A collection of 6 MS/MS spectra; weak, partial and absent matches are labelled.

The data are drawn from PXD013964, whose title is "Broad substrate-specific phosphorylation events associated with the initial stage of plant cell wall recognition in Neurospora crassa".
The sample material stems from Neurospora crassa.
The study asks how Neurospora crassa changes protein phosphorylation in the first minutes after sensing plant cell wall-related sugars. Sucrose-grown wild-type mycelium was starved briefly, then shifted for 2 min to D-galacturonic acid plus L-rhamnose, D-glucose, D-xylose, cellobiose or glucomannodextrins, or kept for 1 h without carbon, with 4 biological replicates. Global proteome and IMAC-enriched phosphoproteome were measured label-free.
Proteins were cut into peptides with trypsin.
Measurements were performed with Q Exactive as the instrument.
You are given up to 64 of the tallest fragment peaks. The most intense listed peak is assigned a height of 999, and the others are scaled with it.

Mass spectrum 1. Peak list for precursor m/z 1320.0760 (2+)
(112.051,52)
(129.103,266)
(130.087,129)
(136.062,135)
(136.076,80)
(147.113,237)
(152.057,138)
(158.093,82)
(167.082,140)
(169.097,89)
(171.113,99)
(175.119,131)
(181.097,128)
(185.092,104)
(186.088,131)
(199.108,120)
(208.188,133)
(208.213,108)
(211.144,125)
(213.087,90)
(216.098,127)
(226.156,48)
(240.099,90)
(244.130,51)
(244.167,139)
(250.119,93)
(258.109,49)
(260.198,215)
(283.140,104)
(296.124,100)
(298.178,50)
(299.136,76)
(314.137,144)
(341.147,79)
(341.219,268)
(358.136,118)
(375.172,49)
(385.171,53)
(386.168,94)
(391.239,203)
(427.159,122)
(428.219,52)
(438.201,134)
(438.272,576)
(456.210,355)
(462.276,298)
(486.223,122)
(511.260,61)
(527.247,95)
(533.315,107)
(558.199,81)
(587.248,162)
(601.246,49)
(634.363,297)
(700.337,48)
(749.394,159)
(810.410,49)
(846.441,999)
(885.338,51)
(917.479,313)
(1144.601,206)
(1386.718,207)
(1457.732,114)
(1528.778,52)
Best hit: NAGDMS[Phospho]PTEQAAGGQGGLAPDTAAMLK [very likely, 90%]; or NAGDMSPT[Phospho]EQAAGGQGGLAPDTAAMLK [long shot, 10%]
The doubt is over which residue is modified.
Matched peaks, assuming the first:
(112.051,52) "unknown"
(129.103,266) "y1-H2O"
(130.087,129) "y1-NH3"
(136.062,135) "unknown"
(136.076,80) "unknown"
(147.113,237) "y1"
(152.057,138) "unknown"
(158.093,82) "a2"
(167.082,140) "unknown"
(169.097,89) "AP internal"
(171.113,99) "GL internal"
(175.119,131) "unknown"
(181.097,128) "PT-H2O internal"
(185.092,104) "PD-CO internal"
(186.088,131) "b2"
(199.108,120) "PT internal"
(208.188,133) "unknown"
(208.213,108) "unknown"
(211.144,125) "unknown"
(213.087,90) "PD internal"
(216.098,127) "unknown"
(226.156,48) "unknown"
(240.099,90) "EQ-H2O internal"
(244.130,51) "TAA internal"
(244.167,139) "unknown"
(250.119,93) "unknown"
(258.109,49) "EQ internal"
(260.198,215) "y2"
(283.140,104) "unknown"
(296.124,100) "PDT-H2O internal"
(298.178,50) "unknown"
(299.136,76) "unknown"
(314.137,144) "PDT internal"
(341.147,79) "unknown"
(341.219,268) "unknown"
(358.136,118) "b4"
(375.172,49) "TAAM internal"
(385.171,53) "APDT internal"
(386.168,94) "unknown"
(391.239,203) "y3"
(427.159,122) "unknown"
(428.219,52) "unknown"
(438.201,134) "unknown"
(438.272,576) "unknown"
(456.210,355) "PTEQ internal"
(462.276,298) "y4"
(486.223,122) "unknown"
(511.260,61) "unknown"
(527.247,95) "PTEQA internal"
(533.315,107) "y5"
(558.199,81) "b6-H3PO4"
(587.248,162) "PDTAAM internal"
(601.246,49) "unknown"
(634.363,297) "y6"
(700.337,48) "unknown"
(749.394,159) "y7"
(810.410,49) "unknown"
(846.441,999) "y8"
(885.338,51) "b9-H3PO4"
(917.479,313) "y9"
(1144.601,206) "y12"
(1386.718,207) "y15"
(1457.732,114) "y16"
(1528.778,52) "y17"

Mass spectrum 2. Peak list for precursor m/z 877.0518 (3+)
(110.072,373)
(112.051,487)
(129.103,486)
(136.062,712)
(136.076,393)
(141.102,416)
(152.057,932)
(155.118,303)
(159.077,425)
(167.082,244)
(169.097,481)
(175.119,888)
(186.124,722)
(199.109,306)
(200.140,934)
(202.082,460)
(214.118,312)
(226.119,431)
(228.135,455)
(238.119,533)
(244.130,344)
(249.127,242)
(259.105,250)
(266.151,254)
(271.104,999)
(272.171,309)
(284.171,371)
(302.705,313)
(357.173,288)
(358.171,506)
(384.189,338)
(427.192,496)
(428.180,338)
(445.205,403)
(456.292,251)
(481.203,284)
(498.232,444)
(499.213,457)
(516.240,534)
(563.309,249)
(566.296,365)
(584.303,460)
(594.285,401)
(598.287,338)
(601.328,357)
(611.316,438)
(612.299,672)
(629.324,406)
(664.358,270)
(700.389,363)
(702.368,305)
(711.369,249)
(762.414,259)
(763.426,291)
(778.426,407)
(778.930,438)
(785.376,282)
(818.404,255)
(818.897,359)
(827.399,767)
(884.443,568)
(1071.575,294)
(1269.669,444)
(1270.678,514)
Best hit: SAAS[Phospho]PVATIPSS[Phospho]PASSSSVTVEGDHK [long shot, 10%]; or SAAS[Phospho]PVATIPSSPASS[Phospho]SSVTVEGDHK [long shot, 10%]; or SAAS[Phospho]PVATIPSSPAS[Phospho]SSSVTVEGDHK [long shot, 10%]; or SAAS[Phospho]PVATIPS[Phospho]SPASSSSVTVEGDHK [long shot, 5%]; or another sequence or form [likely, 65%]
The doubt is over which residue is modified.
Matched peaks, assuming the first:
(110.072,373) "immonium H"
(112.051,487) "unknown"
(129.103,486) "y1-H2O"
(136.062,712) "unknown"
(136.076,393) "unknown"
(141.102,416) "unknown"
(152.057,932) "unknown"
(155.118,303) "unknown"
(159.077,425) "b2"
(167.082,244) "unknown"
(169.097,481) "unknown"
(175.119,888) "unknown"
(186.124,722) "unknown"
(199.109,306) "unknown"
(200.140,934) "unknown"
(202.082,460) "unknown"
(214.118,312) "unknown"
(226.119,431) "unknown"
(228.135,455) "unknown"
(238.119,533) "unknown"
(244.130,344) "unknown"
(249.127,242) "unknown"
(259.105,250) "unknown"
(266.151,254) "unknown"
(271.104,999) "unknown"
(272.171,309) "unknown"
(284.171,371) "y2"
(302.705,313) "unknown"
(357.173,288) "unknown"
(358.171,506) "unknown"
(384.189,338) "y7-H2O 2+"
(427.192,496) "unknown"
(428.180,338) "unknown"
(445.205,403) "unknown"
(456.292,251) "unknown"
(481.203,284) "unknown"
(498.232,444) "unknown"
(499.213,457) "unknown"
(516.240,534) "unknown"
(563.309,249) "unknown"
(566.296,365) "b7-H3PO4"
(584.303,460) "unknown"
(594.285,401) "unknown"
(598.287,338) "unknown"
(601.328,357) "unknown"
(611.316,438) "unknown"
(612.299,672) "unknown"
(629.324,406) "unknown"
(664.358,270) "unknown"
(700.389,363) "unknown"
(702.368,305) "unknown"
(711.369,249) "unknown"
(762.414,259) "unknown"
(763.426,291) "unknown"
(778.426,407) "unknown"
(778.930,438) "unknown"
(785.376,282) "y7"
(818.404,255) "unknown"
(818.897,359) "unknown"
(827.399,767) "y17-H3PO4 2+"
(884.443,568) "y8"
(1071.575,294) "unknown"
(1269.669,444) "unknown"
(1270.678,514) "unknown"

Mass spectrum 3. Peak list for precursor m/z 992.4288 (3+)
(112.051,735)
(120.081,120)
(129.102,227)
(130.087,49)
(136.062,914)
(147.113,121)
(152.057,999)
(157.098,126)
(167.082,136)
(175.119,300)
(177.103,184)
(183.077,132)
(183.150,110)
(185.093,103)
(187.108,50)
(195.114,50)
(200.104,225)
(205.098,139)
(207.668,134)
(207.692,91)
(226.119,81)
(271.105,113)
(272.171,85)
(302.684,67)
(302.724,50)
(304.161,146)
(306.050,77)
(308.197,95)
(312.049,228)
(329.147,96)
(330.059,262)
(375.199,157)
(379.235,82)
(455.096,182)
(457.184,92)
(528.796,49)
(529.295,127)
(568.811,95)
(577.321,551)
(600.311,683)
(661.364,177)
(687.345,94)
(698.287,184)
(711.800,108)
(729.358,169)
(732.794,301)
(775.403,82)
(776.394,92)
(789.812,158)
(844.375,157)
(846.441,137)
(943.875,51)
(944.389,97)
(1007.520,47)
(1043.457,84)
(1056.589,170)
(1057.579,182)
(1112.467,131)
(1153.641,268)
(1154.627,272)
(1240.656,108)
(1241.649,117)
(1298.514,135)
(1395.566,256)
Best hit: AQETTRDGS[Phospho]DS[Phospho]PSGSVSPPIANGTNNKK [long shot, 35%]; or AQETTRDGSDS[Phospho]PSGS[Phospho]VSPPIANGTNNKK [long shot, 10%]; or AQETTRDGSDS[Phospho]PS[Phospho]GSVSPPIANGTNNKK [long shot, 10%]; or AQETTRDGS[Phospho]DSPS[Phospho]GSVSPPIANGTNNKK [long shot, 5%]; or another sequence or form [toss-up, 40%]
The doubt is over which residue is modified.
Matched peaks, assuming the first:
(112.051,735) "unknown"
(120.081,120) "unknown"
(129.102,227) "y1-H2O"
(130.087,49) "y1-NH3"
(136.062,914) "unknown"
(147.113,121) "y1"
(152.057,999) "unknown"
(157.098,126) "unknown"
(167.082,136) "unknown"
(175.119,300) "unknown"
(177.103,184) "unknown"
(183.077,132) "b2-NH3"
(183.150,110) "unknown"
(185.093,103) "unknown"
(187.108,50) "unknown"
(195.114,50) "unknown"
(200.104,225) "b2"
(205.098,139) "unknown"
(207.668,134) "unknown"
(207.692,91) "unknown"
(226.119,81) "unknown"
(271.105,113) "unknown"
(272.171,85) "unknown"
(302.684,67) "unknown"
(302.724,50) "unknown"
(304.161,146) "unknown"
(306.050,77) "unknown"
(308.197,95) "PPI internal"
(312.049,228) "unknown"
(329.147,96) "b3"
(330.059,262) "unknown"
(375.199,157) "unknown"
(379.235,82) "PPIA internal"
(455.096,182) "unknown"
(457.184,92) "unknown"
(528.796,49) "y10 2+"
(529.295,127) "unknown"
(568.811,95) "y11-NH3 2+"
(577.321,551) "y11 2+"
(600.311,683) "unknown"
(661.364,177) "y6"
(687.345,94) "b6"
(698.287,184) "unknown"
(711.800,108) "unknown"
(729.358,169) "unknown"
(732.794,301) "unknown"
(775.403,82) "y7"
(776.394,92) "unknown"
(789.812,158) "unknown"
(844.375,157) "unknown"
(846.441,137) "y8"
(943.875,51) "unknown"
(944.389,97) "unknown"
(1007.520,47) "unknown"
(1043.457,84) "unknown"
(1056.589,170) "y10"
(1057.579,182) "unknown"
(1112.467,131) "unknown"
(1153.641,268) "y11"
(1154.627,272) "unknown"
(1240.656,108) "y12"
(1241.649,117) "y12 iso1"
(1298.514,135) "unknown"
(1395.566,256) "unknown"

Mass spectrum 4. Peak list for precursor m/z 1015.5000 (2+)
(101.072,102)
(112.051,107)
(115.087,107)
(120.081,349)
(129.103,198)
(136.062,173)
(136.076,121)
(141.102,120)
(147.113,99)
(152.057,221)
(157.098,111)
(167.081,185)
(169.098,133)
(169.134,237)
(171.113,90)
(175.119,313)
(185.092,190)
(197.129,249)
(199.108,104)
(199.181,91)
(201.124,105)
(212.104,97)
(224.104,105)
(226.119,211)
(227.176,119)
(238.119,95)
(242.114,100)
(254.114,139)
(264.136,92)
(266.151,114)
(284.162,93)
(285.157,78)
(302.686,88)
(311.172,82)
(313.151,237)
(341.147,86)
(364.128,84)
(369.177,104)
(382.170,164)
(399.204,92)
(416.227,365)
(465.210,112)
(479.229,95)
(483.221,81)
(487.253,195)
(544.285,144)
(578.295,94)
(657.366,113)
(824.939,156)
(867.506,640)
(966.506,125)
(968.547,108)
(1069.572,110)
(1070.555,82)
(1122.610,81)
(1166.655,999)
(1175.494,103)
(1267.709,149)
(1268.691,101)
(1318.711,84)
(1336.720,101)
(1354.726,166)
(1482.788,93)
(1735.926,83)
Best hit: VPSPS[Phospho]GASTPTTPLLQGPSR [toss-up, 55%]; or VPS[Phospho]PSGASTPTTPLLQGPSR [toss-up, 40%]
The doubt is over which residue is modified.
Matched peaks, assuming the first:
(101.072,102) "immonium Q"
(112.051,107) "unknown"
(115.087,107) "unknown"
(120.081,349) "unknown"
(129.103,198) "unknown"
(136.062,173) "unknown"
(136.076,121) "unknown"
(141.102,120) "unknown"
(147.113,99) "unknown"
(152.057,221) "unknown"
(157.098,111) "PS-CO internal"
(167.081,185) "PS-H2O internal"
(169.098,133) "unknown"
(169.134,237) "a2"
(171.113,90) "TP-CO internal"
(175.119,313) "y1"
(185.092,190) "PS internal"
(197.129,249) "b2"
(199.108,104) "TP internal"
(199.181,91) "LL-CO internal"
(201.124,105) "unknown"
(212.104,97) "unknown"
(224.104,105) "GPS-H2O internal"
(226.119,211) "unknown"
(227.176,119) "LL internal"
(238.119,95) "unknown"
(242.114,100) "GPS internal"
(254.114,139) "unknown"
(264.136,92) "unknown"
(266.151,114) "b3-H2O"
(284.162,93) "b3"
(285.157,78) "unknown"
(302.686,88) "unknown"
(311.172,82) "unknown"
(313.151,237) "unknown"
(341.147,86) "unknown"
(364.128,84) "unknown"
(369.177,104) "unknown"
(382.170,164) "unknown"
(399.204,92) "y4-NH3"
(416.227,365) "y4"
(465.210,112) "unknown"
(479.229,95) "unknown"
(483.221,81) "unknown"
(487.253,195) "unknown"
(544.285,144) "y5"
(578.295,94) "b7-H3PO4"
(657.366,113) "y6"
(824.939,156) "y17-H3PO4 2+"
(867.506,640) "y8"
(966.506,125) "parent-H3PO4 2+"
(968.547,108) "y9"
(1069.572,110) "unknown"
(1070.555,82) "unknown"
(1122.610,81) "unknown"
(1166.655,999) "y11"
(1175.494,103) "unknown"
(1267.709,149) "y12"
(1268.691,101) "unknown"
(1318.711,84) "unknown"
(1336.720,101) "y13-H2O"
(1354.726,166) "y13"
(1482.788,93) "y15"
(1735.926,83) "y18-H3PO4"

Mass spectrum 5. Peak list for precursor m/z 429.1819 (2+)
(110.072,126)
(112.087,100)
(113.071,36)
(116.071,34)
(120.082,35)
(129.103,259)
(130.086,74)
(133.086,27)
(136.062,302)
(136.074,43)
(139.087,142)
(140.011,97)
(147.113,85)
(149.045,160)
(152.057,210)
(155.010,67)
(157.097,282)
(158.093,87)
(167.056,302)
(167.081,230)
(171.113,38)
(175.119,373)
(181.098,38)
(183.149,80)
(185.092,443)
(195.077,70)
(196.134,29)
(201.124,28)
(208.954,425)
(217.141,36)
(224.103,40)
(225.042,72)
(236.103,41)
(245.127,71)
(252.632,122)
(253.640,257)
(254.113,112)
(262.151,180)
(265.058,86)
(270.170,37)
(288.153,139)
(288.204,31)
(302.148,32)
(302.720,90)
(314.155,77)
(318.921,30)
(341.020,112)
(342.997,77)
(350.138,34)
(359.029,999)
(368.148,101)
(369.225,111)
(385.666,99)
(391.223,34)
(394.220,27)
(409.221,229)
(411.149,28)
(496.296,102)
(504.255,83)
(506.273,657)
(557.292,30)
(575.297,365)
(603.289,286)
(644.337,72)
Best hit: SPS[Phospho]PFSR [near certain, 99%]
Matched peaks:
(110.072,126) "unknown"
(112.087,100) "immonium R-NH3"
(113.071,36) "unknown"
(116.071,34) "unknown"
(120.082,35) "immonium F"
(129.103,259) "unknown"
(130.086,74) "unknown"
(133.086,27) "unknown"
(136.062,302) "unknown"
(136.074,43) "unknown"
(139.087,142) "unknown"
(140.011,97) "unknown"
(147.113,85) "unknown"
(149.045,160) "unknown"
(152.057,210) "unknown"
(155.010,67) "unknown"
(157.097,282) "a2"
(158.093,87) "y1-NH3"
(167.056,302) "unknown"
(167.081,230) "b2-H2O"
(171.113,38) "unknown"
(175.119,373) "y1"
(181.098,38) "unknown"
(183.149,80) "unknown"
(185.092,443) "b2"
(195.077,70) "unknown"
(196.134,29) "unknown"
(201.124,28) "unknown"
(208.954,425) "unknown"
(217.141,36) "unknown"
(224.103,40) "unknown"
(225.042,72) "unknown"
(236.103,41) "unknown"
(245.127,71) "y2-NH3"
(252.632,122) "unknown"
(253.640,257) "y4 2+"
(254.113,112) "b3-H3PO4"
(262.151,180) "y2"
(265.058,86) "unknown"
(270.170,37) "unknown"
(288.153,139) "y5-H3PO4 2+"
(288.204,31) "unknown"
(302.148,32) "unknown"
(302.720,90) "unknown"
(314.155,77) "unknown"
(318.921,30) "unknown"
(341.020,112) "unknown"
(342.997,77) "unknown"
(350.138,34) "unknown"
(359.029,999) "unknown"
(368.148,101) "unknown"
(369.225,111) "unknown"
(385.666,99) "y6 2+"
(391.223,34) "unknown"
(394.220,27) "unknown"
(409.221,229) "y3"
(411.149,28) "unknown"
(496.296,102) "unknown"
(504.255,83) "unknown"
(506.273,657) "y4"
(557.292,30) "unknown"
(575.297,365) "y5-H3PO4"
(603.289,286) "unknown"
(644.337,72) "unknown"

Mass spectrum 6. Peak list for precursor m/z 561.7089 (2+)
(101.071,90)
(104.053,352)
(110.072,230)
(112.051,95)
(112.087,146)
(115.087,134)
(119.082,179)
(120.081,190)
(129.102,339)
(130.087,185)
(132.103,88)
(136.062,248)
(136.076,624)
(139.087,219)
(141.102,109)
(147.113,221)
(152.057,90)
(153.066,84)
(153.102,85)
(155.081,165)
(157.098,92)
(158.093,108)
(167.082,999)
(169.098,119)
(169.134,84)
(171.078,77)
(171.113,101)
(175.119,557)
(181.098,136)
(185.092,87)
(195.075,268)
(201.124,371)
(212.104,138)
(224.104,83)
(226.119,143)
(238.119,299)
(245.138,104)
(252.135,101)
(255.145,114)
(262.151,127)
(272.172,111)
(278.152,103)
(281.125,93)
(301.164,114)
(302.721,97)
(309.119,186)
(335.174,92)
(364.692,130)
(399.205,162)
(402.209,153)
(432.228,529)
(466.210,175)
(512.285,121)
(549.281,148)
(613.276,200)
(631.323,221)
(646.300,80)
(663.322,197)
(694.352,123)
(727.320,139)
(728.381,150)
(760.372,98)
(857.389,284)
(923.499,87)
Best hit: MS[Phospho]PNFGM[Oxidation]SR [near certain, 99%]
Matched peaks:
(101.071,90) "unknown"
(104.053,352) "immonium M"
(110.072,230) "unknown"
(112.051,95) "unknown"
(112.087,146) "immonium R-NH3"
(115.087,134) "unknown"
(119.082,179) "unknown"
(120.081,190) "immonium F"
(129.102,339) "unknown"
(130.087,185) "unknown"
(132.103,88) "unknown"
(136.062,248) "unknown"
(136.076,624) "unknown"
(139.087,219) "unknown"
(141.102,109) "unknown"
(147.113,221) "unknown"
(152.057,90) "unknown"
(153.066,84) "unknown"
(153.102,85) "unknown"
(155.081,165) "unknown"
(157.098,92) "unknown"
(158.093,108) "y1-NH3"
(167.082,999) "unknown"
(169.098,119) "unknown"
(169.134,84) "unknown"
(171.078,77) "unknown"
(171.113,101) "unknown"
(175.119,557) "y1"
(181.098,136) "unknown"
(185.092,87) "unknown"
(195.075,268) "unknown"
(201.124,371) "unknown"
(212.104,138) "unknown"
(224.104,83) "unknown"
(226.119,143) "unknown"
(238.119,299) "unknown"
(245.138,104) "unknown"
(252.135,101) "unknown"
(255.145,114) "unknown"
(262.151,127) "y2"
(272.172,111) "unknown"
(278.152,103) "unknown"
(281.125,93) "unknown"
(301.164,114) "unknown"
(302.721,97) "unknown"
(309.119,186) "unknown"
(335.174,92) "unknown"
(364.692,130) "unknown"
(399.205,162) "unknown"
(402.209,153) "y4-CH4SO"
(432.228,529) "unknown"
(466.210,175) "y4"
(512.285,121) "unknown"
(549.281,148) "y5-CH4SO"
(613.276,200) "y5"
(631.323,221) "unknown"
(646.300,80) "unknown"
(663.322,197) "y6-CH4SO"
(694.352,123) "unknown"
(727.320,139) "y6"
(728.381,150) "unknown"
(760.372,98) "y7-CH4SO"
(857.389,284) "unknown"
(923.499,87) "unknown"